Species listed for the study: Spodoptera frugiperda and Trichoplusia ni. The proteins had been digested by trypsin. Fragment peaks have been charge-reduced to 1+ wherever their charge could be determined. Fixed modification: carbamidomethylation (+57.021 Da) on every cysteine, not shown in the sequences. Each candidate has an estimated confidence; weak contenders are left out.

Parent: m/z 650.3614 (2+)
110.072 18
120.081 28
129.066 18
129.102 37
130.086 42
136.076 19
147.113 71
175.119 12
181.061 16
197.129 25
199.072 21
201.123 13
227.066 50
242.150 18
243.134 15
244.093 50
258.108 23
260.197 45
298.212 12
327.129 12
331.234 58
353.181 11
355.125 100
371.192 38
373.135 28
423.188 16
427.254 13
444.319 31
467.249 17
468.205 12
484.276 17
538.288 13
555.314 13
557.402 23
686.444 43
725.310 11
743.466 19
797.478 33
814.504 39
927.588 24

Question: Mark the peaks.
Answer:
mz,ion
129.102,y1-18
130.086,y1-17
147.113,y1
227.066,b2-18
242.150,QL internal
243.134,EL internal
244.093,DQ internal
258.108,QE internal
260.197,y2
298.212,LLA internal
331.234,y3
353.181,LQE-18 internal
355.125,b3-18
371.192,LQE internal
373.135,b3
427.254,ELLA internal
444.319,y4
468.205,b4-18
484.276,LQEL internal
557.402,y5
686.444,y6
725.310,b6-18
797.478,y7-17
814.504,y7
927.588,y8

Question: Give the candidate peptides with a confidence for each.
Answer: EDQLQELLALK (high)

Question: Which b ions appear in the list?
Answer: b3.

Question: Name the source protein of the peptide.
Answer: Pericentrin isoform X1 (LOC118272101, A0A9R0D8B8, Spodoptera frugiperda), residues 1595 to 1605; number of other genes with the same peptide: 2.